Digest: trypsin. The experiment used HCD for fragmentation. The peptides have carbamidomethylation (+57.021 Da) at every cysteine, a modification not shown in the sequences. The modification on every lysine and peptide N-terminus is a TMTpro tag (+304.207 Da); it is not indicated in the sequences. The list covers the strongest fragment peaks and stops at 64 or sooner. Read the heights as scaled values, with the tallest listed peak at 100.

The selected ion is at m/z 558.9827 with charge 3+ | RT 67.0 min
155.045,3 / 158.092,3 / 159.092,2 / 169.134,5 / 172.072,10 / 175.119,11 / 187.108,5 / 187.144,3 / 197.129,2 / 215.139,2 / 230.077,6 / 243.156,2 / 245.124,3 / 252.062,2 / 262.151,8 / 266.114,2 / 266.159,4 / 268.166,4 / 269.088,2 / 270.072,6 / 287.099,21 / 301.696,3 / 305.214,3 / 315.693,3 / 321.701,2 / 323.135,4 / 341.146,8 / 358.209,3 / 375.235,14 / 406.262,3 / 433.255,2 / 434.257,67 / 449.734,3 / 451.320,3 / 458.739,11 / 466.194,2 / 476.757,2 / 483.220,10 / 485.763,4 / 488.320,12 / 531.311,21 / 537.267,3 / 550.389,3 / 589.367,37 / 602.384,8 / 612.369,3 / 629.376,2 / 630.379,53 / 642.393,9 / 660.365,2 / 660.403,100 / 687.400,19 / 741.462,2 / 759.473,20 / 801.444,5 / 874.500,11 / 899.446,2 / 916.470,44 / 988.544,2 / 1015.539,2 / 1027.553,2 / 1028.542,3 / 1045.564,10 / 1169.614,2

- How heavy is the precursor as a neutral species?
  In daltons, 1673.926, from (m/z − 1.00728) × 3.

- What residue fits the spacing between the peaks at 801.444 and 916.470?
  That is a gap of 115.026, so it matches aspartate (D) (residue mass 115.027).

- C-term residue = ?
  That is arginine (R).

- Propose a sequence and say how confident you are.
  EPVGNDVATILSR
Confidence: 99%

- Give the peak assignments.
  158.092 → y1-NH3
169.134 → PV-CO internal
172.072 → GN internal
175.119 → y1
187.144 → TI-CO internal
197.129 → PV internal
215.139 → TI internal
230.077 → ND internal
245.124 → y2-NH3
262.151 → y2
287.099 → GND internal
305.214 → intact tag
321.701 → y6-H2O++
358.209 → y3-NH3
375.235 → y3
406.262 → a1
434.257 → b1
483.220 → PVGND internal
488.320 → y4
531.311 → b2
589.367 → y5
602.384 → a3
612.369 → b3-H2O
630.379 → b3
642.393 → y6-H2O
660.403 → y6
687.400 → b4
741.462 → y7-H2O
759.473 → y7
801.444 → b5
874.500 → y8
899.446 → b6-NH3
916.470 → b6
988.544 → y9
1015.539 → b7
1027.553 → y10-H2O
1028.542 → y10-NH3
1045.564 → y10
1169.614 → b9-H2O

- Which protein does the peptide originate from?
  Actin-binding protein WASF3 (Wasf3, Q8VHI6), residues 467 to 479.

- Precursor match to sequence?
  m/z calculated: 558.9830. Resulting error: -0.6 ppm.

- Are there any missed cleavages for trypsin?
  Missed sites: 0.